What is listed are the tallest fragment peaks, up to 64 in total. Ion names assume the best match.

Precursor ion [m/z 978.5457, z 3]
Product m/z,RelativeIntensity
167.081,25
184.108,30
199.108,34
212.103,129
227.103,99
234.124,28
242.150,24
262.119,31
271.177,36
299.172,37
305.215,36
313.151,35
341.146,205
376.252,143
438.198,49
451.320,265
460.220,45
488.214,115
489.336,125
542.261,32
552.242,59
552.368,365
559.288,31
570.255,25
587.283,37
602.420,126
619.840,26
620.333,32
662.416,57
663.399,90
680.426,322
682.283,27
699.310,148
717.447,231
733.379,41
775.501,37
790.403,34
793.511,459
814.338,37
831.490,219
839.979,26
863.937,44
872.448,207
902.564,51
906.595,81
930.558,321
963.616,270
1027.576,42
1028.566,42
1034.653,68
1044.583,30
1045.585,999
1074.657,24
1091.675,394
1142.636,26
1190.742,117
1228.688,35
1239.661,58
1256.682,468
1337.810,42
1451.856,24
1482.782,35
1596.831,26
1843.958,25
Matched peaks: {"451.320": "y1+", "552.368": "y2+", "680.426": "y3+", "793.511": "y4+", "906.595": "y5+", "963.616": "y6+", "1034.653": "y7+", "1091.675": "y8+", "1190.742": "y9+", "1337.810": "y10+", "1451.856": "y11+", "376.252": "b1+", "489.336": "b2+", "602.420": "b3+", "717.447": "b4+", "831.490": "b5+", "930.558": "b6+", "1045.585": "b7+", "1142.636": "b8+", "1256.682": "b9+", "1482.782": "b11+", "1596.831": "b12+", "662.416": "y3-H2O+", "663.399": "y3-NH3+", "775.501": "y4-H2O+", "1074.657": "y8-NH3+", "1027.576": "b7-H2O+", "1028.566": "b7-NH3+", "1239.661": "b9-NH3+", "902.564": "a6+", "1228.688": "a9+", "184.108": "int PN-CO", "199.108": "int PE-CO", "212.103": "int PN", "227.103": "int PE", "234.124": "int NF-CO", "242.150": "int IQ", "262.119": "int NF", "299.172": "int GAGI", "341.146": "int NPE", "438.198": "int PNPE", "488.214": "int PENF", "552.242": "int PNPEN", "587.283": "int PENFV", "699.310": "int PNPENF", "305.215": "cleaved tag"}
Putative peptide: (tmtpro)-ALLDNVDPNPENFVGAGIIQTK(tmtpro)
Estimated probability: 99%
Mods: a TMTpro tag on the N-terminus and a TMTpro tag on K22
Chemical formula: C119[13C]14H215N29[15N]4O40
Precursor error: -0.1 ppm
Matched intensity: 90%
Bond coverage: 20 of 21
Protein's organism: Mus musculus
Neutral mass: 2932.615 Da
Specificity: one end was not made by the enzyme
Order not fixed by the main ion series: P10-E11

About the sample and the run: Organism: Mus musculus. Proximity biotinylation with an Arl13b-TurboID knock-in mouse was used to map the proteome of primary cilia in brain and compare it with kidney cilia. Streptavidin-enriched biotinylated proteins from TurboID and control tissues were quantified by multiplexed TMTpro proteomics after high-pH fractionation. Experimental condition: extract: streptavidin-enriched biotinylated proteins; fraction: fraction 7. Protein cleavage by trypsin. The fragments were produced by HCD.